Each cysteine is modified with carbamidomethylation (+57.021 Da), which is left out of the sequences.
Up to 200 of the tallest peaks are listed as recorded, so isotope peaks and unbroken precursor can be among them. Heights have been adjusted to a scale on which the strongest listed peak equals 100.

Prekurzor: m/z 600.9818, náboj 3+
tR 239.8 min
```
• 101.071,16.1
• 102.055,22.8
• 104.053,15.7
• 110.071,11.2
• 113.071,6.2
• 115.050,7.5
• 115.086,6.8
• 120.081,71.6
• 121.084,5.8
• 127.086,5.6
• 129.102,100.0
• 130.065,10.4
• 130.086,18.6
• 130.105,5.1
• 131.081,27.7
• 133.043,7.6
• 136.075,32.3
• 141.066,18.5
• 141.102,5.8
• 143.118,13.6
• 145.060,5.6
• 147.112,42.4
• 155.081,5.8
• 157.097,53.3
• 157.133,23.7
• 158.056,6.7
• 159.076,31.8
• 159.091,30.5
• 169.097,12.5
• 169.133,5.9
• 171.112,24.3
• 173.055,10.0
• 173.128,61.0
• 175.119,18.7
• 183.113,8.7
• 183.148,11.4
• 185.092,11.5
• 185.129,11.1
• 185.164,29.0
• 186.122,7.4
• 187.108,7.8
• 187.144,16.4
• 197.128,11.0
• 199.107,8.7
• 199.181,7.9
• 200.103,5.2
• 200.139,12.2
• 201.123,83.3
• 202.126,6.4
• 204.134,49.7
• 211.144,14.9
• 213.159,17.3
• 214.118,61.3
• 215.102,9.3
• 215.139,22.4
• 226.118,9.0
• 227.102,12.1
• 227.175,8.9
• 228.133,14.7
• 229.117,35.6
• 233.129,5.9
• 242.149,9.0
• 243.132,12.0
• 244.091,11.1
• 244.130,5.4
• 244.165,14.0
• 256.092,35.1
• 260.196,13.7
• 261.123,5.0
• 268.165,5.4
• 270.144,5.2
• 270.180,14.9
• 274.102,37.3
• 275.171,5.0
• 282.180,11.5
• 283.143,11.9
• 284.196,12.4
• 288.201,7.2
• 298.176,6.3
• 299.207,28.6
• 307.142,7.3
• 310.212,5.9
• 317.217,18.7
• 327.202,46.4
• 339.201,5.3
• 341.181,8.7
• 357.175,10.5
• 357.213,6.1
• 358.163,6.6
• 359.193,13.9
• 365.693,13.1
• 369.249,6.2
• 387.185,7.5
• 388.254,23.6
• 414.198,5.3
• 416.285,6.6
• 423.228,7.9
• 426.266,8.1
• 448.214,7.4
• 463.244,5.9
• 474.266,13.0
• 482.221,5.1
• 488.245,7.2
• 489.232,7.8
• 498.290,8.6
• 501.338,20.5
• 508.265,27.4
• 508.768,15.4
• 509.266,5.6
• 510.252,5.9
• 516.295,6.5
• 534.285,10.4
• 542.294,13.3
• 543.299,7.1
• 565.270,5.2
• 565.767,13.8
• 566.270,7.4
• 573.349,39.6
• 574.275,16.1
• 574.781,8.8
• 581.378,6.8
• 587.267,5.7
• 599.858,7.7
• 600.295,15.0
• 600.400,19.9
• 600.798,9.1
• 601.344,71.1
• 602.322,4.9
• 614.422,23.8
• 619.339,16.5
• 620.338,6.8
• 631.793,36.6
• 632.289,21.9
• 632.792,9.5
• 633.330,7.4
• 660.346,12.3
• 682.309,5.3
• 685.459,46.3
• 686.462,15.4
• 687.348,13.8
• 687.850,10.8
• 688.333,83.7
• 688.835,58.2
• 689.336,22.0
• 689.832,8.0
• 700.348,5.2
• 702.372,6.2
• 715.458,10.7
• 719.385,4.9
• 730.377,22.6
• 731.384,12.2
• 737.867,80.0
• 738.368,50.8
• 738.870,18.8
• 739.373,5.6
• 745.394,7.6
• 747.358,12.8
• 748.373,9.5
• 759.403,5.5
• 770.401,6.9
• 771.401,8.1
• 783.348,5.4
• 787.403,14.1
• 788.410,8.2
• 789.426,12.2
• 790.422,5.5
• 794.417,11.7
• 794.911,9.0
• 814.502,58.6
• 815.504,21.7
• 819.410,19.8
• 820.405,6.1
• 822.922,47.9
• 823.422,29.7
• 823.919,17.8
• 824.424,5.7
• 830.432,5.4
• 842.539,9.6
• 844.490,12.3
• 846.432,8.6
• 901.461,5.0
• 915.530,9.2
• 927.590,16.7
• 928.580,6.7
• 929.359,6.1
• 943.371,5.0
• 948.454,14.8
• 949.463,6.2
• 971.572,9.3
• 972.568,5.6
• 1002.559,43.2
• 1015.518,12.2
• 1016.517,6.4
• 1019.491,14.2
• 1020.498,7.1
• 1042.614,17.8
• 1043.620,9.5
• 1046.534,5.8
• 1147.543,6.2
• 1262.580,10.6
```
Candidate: (+43.01)-LGLVLDQAEAEGVCRK (firm, 99%)
Mods: carbamylation on the N-terminus
Theoretical neutral mass: 1799.9200 Da
Intensity explained: 34%
Bond coverage: 13 of 15
Protein: Calcyphosin (CAPS, Q13938)
Position in protein: 139-154
Neutral mass: 1799.924 Da
Order taken from the database: G12-V13, C14-R15
Annotation: Imm-Q = 101.071 | Imm-E = 102.055 | a1 = 129.102 | y1-NH3 = 130.086 | a1 13C = 130.105 | Imm-C(cam) = 133.043 | y1 = 147.112 | b1 = 157.097 | a2 = 186.122 | b2 = 214.118 | int GLV = 270.180 | a3 = 299.207 | b3 = 327.202 | int LDQ = 357.175 | b4 = 426.266 | y3 = 463.244 | y9++ = 510.252 | y10-H2O++ = 565.270 | y10-NH3++ = 565.767 | y10-NH3++ 13C = 566.270 | y10++ = 574.275 | y10++ 13C = 574.781 | y5 = 619.339 | y5 13C = 620.338 | y11++ = 631.793 | y11++ 13C = 632.289 | y11++ 13C2 = 632.792 | y12++ = 688.333 | y12++ 13C = 688.835 | y12++ 13C2 = 689.336 | y12++ 13C3 = 689.832 | y13++ = 737.867 | y13++ 13C = 738.368 | y13++ 13C2 = 738.870 | y13++ 13C3 = 739.373 | y6 = 748.373 | y14++ = 794.417 | y7 = 819.410 | y15++ = 822.922 | y15++ 13C = 823.422 | y15++ 13C2 = 823.919 | y15++ 13C3 = 824.424 | y8 = 948.454 | y8 13C = 949.463 | y9 = 1019.491 | y9 13C = 1020.498 | y10 = 1147.543 | y11 = 1262.580

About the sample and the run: Biological source: Homo sapiens. Sample details: material: primary fallopian tube epithelial cells. The proteins underwent trypsin digestion. Precursor fragmentation: HCD.